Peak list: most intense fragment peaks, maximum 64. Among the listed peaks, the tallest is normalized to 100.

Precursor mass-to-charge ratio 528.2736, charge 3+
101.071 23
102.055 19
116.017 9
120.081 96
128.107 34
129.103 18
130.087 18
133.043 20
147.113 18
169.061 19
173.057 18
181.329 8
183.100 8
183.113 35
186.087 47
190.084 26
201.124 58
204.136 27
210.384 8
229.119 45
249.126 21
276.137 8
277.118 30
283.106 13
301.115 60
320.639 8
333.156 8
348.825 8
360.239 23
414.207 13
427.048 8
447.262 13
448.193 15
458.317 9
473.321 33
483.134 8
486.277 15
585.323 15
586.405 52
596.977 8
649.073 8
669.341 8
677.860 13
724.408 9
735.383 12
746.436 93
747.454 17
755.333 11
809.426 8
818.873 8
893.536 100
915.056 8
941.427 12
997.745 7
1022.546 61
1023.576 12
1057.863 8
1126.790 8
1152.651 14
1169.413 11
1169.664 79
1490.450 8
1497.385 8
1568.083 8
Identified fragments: 120.081: Imm-F; 746.436: y6; 1022.546: y8; 301.115: internal-DGQ; 201.124: a2; 586.405: y5; 229.119: b2; 473.321: y4; 204.136: y2; 101.071: Imm-Q; 360.239: y3; 133.043: Imm-C(cam); 102.055: Imm-E; 147.113: y1; 130.087: y1-NH3; 129.103: y1-H2O; 677.860: y11++; 447.262: y7++; 333.156: internal-GQF; 669.341: y11-NH3++
Peptide call: LDGQFEFC[Carbamidomethyl]LLRGK
P(correct): 0.99
Runners-up: none close
Modifications: carbamidomethylation on C8 | Error: +1.0 ppm

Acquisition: This sample is of Homo sapiens origin. The enzyme used for digestion was trypsin. Fragmentation was carried out by HCD.